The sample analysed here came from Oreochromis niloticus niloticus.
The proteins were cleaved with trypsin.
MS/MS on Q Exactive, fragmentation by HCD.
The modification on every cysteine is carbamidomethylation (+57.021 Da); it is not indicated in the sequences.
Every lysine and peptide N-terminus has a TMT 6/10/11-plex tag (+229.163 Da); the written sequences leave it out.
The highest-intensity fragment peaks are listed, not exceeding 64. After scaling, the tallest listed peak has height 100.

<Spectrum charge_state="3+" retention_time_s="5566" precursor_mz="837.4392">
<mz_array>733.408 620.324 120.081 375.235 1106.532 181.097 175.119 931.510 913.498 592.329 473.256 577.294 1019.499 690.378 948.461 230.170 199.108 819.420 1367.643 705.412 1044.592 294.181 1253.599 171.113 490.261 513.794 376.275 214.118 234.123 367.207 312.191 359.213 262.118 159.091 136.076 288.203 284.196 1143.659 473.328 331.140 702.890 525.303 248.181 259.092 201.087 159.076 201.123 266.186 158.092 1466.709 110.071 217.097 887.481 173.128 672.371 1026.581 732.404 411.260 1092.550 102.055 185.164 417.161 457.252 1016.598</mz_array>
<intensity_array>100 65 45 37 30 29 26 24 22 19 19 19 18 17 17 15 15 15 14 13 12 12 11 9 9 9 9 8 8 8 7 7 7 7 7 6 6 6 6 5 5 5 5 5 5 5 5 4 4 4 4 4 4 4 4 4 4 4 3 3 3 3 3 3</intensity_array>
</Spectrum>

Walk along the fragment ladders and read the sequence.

The precursor's neutral mass is 2509.296 Da, given m/z 837.4392 and charge 3+.

y series (read from the C-terminus; start 19.018, water plus a proton):
y1 175.119: +156.101 = R
y2 288.203: +113.084 = L/I
y3 375.235: +87.032 = S
y4 490.261: +115.026 = D
y5 577.294: +87.033 = S
y6 690.378: +113.084 = L/I
y7 819.420: +129.042 = E
y8 948.461: +129.041 = E
y9 1019.499: +71.038 = A
y10 1106.532: +87.033 = S
y11 1253.599: +147.067 = F
y12 1367.643: +114.044 = N
y13 1466.709: +99.066 = V
Step from the last y ion to MH+: 1043.59 = a stretch of undetermined residues

The b-ion series, read from the N-terminus, with a start of 1.007 (one proton):
b1 359.213: +358.206 = E with the terminal +229.16
b2 473.256: +114.043 = N
b3 620.324: +147.068 = F
b4 733.408: +113.084 = L/I
b6 931.510: +198.102 = a mass that would fit P + T
b7 1044.592: +113.082 = L/I
b8 1143.659: +99.067 = V

What the steps support is ENFL<gap 198.102>LVNFSAEELSDSLR; they leave the rest open. Each L may be isoleucine.

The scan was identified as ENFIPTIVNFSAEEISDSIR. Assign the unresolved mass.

PT weighs 198.100, for the gap of 198.102.
Whole peptide: calculated 2509.290 Da, measured 2509.296.

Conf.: 99%
What each peak is: {"y1+ +R": 175.12, "y2+ +I": 288.20, "y3+ +S": 375.24, "y4+ +D": 490.26, "y5+ +S": 577.29, "y6+ +I": 690.38, "y7+ +E": 819.42, "y8+ +E": 948.46, "y9+ +A": 1019.50, "y10+ +S": 1106.53, "y11+ +F": 1253.60, "y12+ +N": 1367.64, "y13+ +V": 1466.71, "b1+ +E": 359.21, "b2+ +N": 473.26, "b3+ +F": 620.32, "b4+ +I": 733.41, "b6+ +PT": 931.51, "b7+ +I": 1044.59, "b8+ +V": 1143.66, "y1-NH3+": 158.09, "y6-H2O+": 672.37, "b6-H2O+": 913.50, "b7-H2O+": 1026.58, "a3+": 592.33, "a4+": 705.41, "a7+": 1016.60, "internal SA": 159.08, "internal PT-CO": 171.11, "internal IS-CO": 173.13, "internal PT-H2O": 181.10, "internal PT": 199.11, "internal AE": 201.09, "internal IS": 201.12, "internal VN": 214.12, "internal NF-CO": 234.12, "internal EE": 259.09, "internal NF": 262.12, "internal IPT-H2O": 294.18, "internal IPT": 312.19, "internal PTIV": 411.26, "internal SAEE": 417.16, "internal PTIVN": 525.30, "imm(E)": 102.06, "imm(F)": 120.08, "whole tag": 230.17}